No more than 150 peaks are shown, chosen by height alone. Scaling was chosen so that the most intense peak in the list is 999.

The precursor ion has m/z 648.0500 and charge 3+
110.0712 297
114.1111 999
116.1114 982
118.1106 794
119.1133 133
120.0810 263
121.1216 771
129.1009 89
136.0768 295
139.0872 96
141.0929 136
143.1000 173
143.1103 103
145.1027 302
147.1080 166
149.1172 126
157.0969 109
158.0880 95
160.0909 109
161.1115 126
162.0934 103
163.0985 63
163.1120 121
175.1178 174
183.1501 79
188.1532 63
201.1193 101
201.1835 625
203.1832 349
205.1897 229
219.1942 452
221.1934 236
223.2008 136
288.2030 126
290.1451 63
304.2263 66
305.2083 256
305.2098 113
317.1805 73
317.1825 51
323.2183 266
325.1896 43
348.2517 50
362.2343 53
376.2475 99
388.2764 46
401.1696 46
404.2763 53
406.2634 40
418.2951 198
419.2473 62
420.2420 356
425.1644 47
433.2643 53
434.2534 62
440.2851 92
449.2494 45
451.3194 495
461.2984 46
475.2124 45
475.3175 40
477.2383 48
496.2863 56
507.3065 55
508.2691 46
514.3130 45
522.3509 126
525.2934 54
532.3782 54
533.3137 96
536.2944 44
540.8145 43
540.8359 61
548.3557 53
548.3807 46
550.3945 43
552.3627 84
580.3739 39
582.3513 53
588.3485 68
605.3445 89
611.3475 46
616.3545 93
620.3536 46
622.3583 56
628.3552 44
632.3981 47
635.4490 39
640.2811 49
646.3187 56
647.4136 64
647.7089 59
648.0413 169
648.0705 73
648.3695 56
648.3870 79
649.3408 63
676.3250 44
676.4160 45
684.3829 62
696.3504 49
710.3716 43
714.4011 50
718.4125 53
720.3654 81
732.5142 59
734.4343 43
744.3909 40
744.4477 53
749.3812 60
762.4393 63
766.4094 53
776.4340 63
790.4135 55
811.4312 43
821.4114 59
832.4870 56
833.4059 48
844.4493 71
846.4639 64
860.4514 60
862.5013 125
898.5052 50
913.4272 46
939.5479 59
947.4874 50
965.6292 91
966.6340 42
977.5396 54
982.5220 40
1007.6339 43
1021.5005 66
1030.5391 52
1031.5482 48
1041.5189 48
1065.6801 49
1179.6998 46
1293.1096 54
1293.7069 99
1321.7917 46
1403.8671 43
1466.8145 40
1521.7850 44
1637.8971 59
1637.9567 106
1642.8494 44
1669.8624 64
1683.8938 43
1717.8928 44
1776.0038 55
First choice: (+304.21)-DLK(+304.21)DYFTK(+304.21)
How sure: confident
Error: -3.0 ppm
Explained intensity: 32%
Neutral mass: 1941.128 Da
Explained peaks: 114.1111 = reporter ion; 116.1114 = reporter ion; 118.1106 = reporter ion; 119.1133 = reporter ion; 121.1216 = reporter ion; 136.0768 = immonium Y; 420.2420 = b(1); 451.3194 = y(1); 533.3137 = b(2); 540.8359 = b(4)^2; 552.3627 = y(2); 622.3583 = b(5)^2; 862.5013 = y(4); 965.6292 = b(3); 966.6340 = b(3) M+1; 977.5396 = y(5)

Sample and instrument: The origin of the sample is Felis catus. Sample details: time: 7 days post-infection. Protease: trypsin. For these measurements the instrument was TripleTOF 5600.